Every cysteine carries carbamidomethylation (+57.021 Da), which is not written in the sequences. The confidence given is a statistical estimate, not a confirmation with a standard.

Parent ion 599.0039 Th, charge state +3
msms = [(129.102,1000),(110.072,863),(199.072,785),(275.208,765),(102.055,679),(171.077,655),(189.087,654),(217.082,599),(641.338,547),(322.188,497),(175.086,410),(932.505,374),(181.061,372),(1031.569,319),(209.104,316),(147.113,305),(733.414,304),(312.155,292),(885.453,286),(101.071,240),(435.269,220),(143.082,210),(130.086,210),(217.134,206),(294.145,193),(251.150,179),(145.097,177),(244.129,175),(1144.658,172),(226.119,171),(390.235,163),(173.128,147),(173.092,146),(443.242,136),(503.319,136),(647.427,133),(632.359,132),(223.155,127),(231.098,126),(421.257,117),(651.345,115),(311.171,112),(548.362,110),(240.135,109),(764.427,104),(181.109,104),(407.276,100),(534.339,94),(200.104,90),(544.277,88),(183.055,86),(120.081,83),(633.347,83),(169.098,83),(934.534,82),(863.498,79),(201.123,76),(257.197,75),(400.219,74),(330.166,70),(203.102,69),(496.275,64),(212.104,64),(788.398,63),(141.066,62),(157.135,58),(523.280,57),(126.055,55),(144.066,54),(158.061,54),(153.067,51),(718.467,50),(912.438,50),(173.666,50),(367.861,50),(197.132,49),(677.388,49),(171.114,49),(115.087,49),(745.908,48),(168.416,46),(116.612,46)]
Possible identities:
1. [+42.0106]-SSLLAHLVAQTELDKK (prob. 0.85)
Precursor mass error: +0.6 ppm | Intensity explained: 66% | Bond coverage: 12 of 15 | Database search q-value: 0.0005 | From protein: DNA-binding protein (PHG287, Q7WX55) | Position in protein: 53-68 | Species: Cupriavidus necator | Measured neutral mass: 1793.990 Da | Stretches of unproven order: S1-S2, L4-H6
Fragment ions:
imm. Q	101.071
a1	102.055
imm. H	110.072
y1-H2O	129.102
y1-NH3	130.086
y1	147.113
internal VA	171.114
internal SL-CO	173.128
internal AH-CO	181.109
a2	189.087
b2-H2O	199.072
internal AQ	200.104
internal SL	201.123
internal TE-CO	203.102
internal AH	209.104
b2	217.082
internal HL-CO	223.155
internal TE	231.098
internal DK	244.129
internal HL	251.150
y2-H2O	257.197
y2	275.208
b3-H2O	312.155
internal LAH	322.188
b3	330.166
y3	390.235
internal VAQT	400.219
internal AHLV	421.257
internal LLAH	435.269
b5-H2O	496.275
y4	503.319
y5	632.359
b6	651.345
y6	733.414
b7	764.427
b8	863.498
y8	932.505
b9	934.534
y9	1031.569
y10	1144.658

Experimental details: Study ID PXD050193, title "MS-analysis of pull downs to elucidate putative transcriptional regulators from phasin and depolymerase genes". The material is from Cupriavidus necator H16. The sample: strain: Re2058/pCB113 (derived from H16); material: promoter pull-down eluate from crude protein extract; medium: mineral salts medium with canola oil and urea; treatment: promoter DNA pull-down. enzyme=trypsin. The instrument used was Q Exactive HF. Fragments with a clear isotope pattern were recalculated as singly charged ions.